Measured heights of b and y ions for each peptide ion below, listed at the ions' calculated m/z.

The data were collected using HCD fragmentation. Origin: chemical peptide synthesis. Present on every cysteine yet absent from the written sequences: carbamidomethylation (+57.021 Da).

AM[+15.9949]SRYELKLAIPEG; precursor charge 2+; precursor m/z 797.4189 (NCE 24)
205.082 : 1 (y2)
302.135 : 100 (y3)
415.219 : 6 (y4)
498.253 : 2 (b8^2)
554.795 : 7 (b9^2)
590.313 : 18 (b10^2)
599.340 : 1 (y6)
646.855 : 41 (b11^2)
695.382 : 5 (b12^2)
754.319 : 4 (b6)
759.903 : 7 (b13^2)
840.519 : 1 (y8)
867.403 : 12 (b7)
995.498 : 4 (b8)
1108.582 : 4 (b9)
1179.619 : 6 (b10)
1292.703 : 58 (b11)

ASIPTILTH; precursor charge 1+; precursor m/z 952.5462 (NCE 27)
156.077 : 20 (y1)
257.124 : 30 (y2)
272.160 : 3 (b3)
369.213 : 2 (b4)
370.208 : 36 (y3)
470.261 : 8 (b5)
483.293 : 14 (y4)
583.345 : 16 (b6)
681.393 : 100 (y6)
696.429 : 7 (b7)
794.477 : 8 (y7)
797.477 : 7 (b8)
881.509 : 1 (y8)

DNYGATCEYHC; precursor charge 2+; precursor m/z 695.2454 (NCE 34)
179.048 : 15 (y1)
230.077 : 100 (b2)
316.107 : 86 (y2)
384.626 : 2 (y5^2)
393.140 : 7 (b3)
435.149 : 2 (y6^2)
450.162 : 5 (b4)
479.171 : 26 (y3)
521.199 : 2 (b5)
608.213 : 10 (y4)
768.244 : 16 (y5)
869.292 : 23 (y6)
940.329 : 10 (y7)
997.350 : 29 (y8)
1160.414 : 6 (y9)

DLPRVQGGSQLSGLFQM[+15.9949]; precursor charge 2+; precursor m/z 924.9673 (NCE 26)
166.053 : 31 (y1)
294.112 : 85 (y2)
441.180 : 92 (y3)
554.264 : 15 (y4)
576.312 : 15 (b11^2)
581.341 : 15 (b5)
611.286 : 23 (y5)
648.339 : 23 (b13^2)
698.318 : 38 (y6)
704.881 : 31 (b14^2)
709.399 : 31 (b6)
766.421 : 15 (b7)
778.415 : 15 (b15^2)
810.912 : 100 (y15^2)
811.402 : 77 (y7)
842.444 : 38 (b16^2)
910.474 : 15 (b9)
1038.533 : 31 (b10)
1151.617 : 46 (b11)
1238.649 : 38 (b12)
1295.670 : 23 (b13)
1408.754 : 54 (b14)

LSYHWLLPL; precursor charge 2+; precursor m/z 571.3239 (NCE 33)
229.155 : 100 (y2)
342.239 : 2 (y3)
501.246 : 9 (b4)
687.325 : 25 (b5)
800.409 : 33 (b6)
913.493 : 14 (b7)

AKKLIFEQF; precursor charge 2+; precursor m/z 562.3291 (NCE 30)
166.086 : 96 (y1)
200.139 : 51 (b2)
294.145 : 80 (y2)
328.234 : 23 (b3)
351.239 : 4 (b6^2)
415.760 : 23 (b7^2)
423.187 : 16 (y3)
441.318 : 49 (b4)
462.763 : 4 (y7^2)
479.790 : 76 (b8^2)
526.811 : 12 (y8^2)
554.402 : 100 (b5)
570.256 : 26 (y4)
683.340 : 5 (y5)
701.471 : 53 (b6)
830.513 : 62 (b7)
924.519 : 45 (y7)
958.572 : 31 (b8)